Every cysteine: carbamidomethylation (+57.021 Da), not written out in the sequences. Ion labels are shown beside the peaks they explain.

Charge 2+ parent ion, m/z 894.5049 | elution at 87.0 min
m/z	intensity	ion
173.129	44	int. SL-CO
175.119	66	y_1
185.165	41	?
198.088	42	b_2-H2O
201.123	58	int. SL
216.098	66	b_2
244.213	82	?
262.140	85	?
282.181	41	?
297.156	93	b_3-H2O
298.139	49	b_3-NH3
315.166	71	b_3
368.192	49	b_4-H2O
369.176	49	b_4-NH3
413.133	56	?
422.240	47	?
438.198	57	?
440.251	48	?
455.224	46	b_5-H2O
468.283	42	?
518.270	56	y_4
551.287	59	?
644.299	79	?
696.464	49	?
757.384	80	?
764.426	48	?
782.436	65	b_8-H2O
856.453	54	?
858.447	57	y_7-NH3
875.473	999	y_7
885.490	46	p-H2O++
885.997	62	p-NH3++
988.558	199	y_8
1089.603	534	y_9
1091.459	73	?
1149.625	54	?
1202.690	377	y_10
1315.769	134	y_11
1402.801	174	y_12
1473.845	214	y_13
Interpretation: QSVASLLTIPFITQNR
Assignment confidence: 0.99
PTMs: none | Calculated monoisotopic mass: 1786.9941 Da | Precursor mass error: +0.6 ppm | Matched intensity: 78% | Bond coverage: 10 of 15 | From protein: HEAT repeat domain containing protein (EHI_069480, C4LWN6) | Taxon: Entamoeba histolytica | Observed mass: 1786.995 Da

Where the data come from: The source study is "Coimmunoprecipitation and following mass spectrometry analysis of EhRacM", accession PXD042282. The specimen is from Entamoeba histolytica HM-1:IMSS. Conditions of this sample: strain: HM-1:IMSS; material: trophozoites; genotype: HA-EhRacM overexpression; treatment: DSP crosslinking; medium: BIS medium; extract: anti-HA co-immunoprecipitation eluate. Enzyme: trypsin. MS/MS acquired on Orbitrap Fusion Lumos.